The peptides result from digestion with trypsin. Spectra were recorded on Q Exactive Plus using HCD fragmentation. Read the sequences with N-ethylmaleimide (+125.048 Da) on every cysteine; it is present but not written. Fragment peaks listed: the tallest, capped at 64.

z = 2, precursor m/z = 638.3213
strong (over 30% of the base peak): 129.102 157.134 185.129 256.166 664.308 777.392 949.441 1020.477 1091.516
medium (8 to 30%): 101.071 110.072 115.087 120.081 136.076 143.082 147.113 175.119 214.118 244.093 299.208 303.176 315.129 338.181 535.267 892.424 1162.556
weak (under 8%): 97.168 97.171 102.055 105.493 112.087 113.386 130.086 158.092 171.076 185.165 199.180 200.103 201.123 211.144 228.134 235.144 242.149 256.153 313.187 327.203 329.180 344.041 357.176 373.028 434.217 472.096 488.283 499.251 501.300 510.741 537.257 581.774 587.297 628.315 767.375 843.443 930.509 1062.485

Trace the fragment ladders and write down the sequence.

Precursor record: m/z 638.3213 | charge 2+ | neutral mass 1274.628 Da.

y fragments, read from the C-terminus, starting with one water and one proton (19.018):
y1 175.119: +156.101 = R
y2 303.176: +128.057 = Q
y3 434.217: +131.041 = M
y4 535.267: +101.050 = T
y5 664.308: +129.041 = E
y6 777.392: +113.084 = L/I
y7 892.424: +115.032 = D
y8 949.441: +57.017 = G
y9 1020.477: +71.036 = A
y10 1091.516: +71.039 = A
y11 1162.556: +71.040 = A
Beyond the last y ion, up to the whole peptide (MH+): 113.08 = L/I

The b series is read from the N-terminus and starts from a proton (1.007):
b2 185.129: +184.122 = a gap consistent with A + L/I
b3 256.166: +71.037 = A
b4 327.203: +71.037 = A
b6 499.251: +172.048 = a gap consistent with D + G

It matches IAAAGDLETMQR, which is 1274.629 Da by calculation. The mass differences alone cannot distinguish L from I.

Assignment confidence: 0.99
Fragment assignments:
m/z 101.071: imm. Q
m/z 102.055: imm. E
m/z 112.087: imm. R-NH3
m/z 115.087: internal AA-CO
m/z 143.082: internal AA
m/z 157.134: a2
m/z 158.092: y1-NH3
m/z 175.119: y1
m/z 185.129: b2
m/z 200.103: internal AAG
m/z 214.118: internal AAA
m/z 244.093: internal AGD
m/z 256.166: b3
m/z 299.208: a4
m/z 303.176: y2
m/z 315.129: internal AAGD
m/z 327.203: b4
m/z 357.176: internal AGDL
m/z 434.217: y3
m/z 499.251: b6
m/z 510.741: y9²⁺
m/z 535.267: y4
m/z 537.257: y10-H2O²⁺
m/z 581.774: y11²⁺
m/z 664.308: y5
m/z 777.392: y6
m/z 892.424: y7
m/z 949.441: y8
m/z 1020.477: y9
m/z 1091.516: y10
m/z 1162.556: y11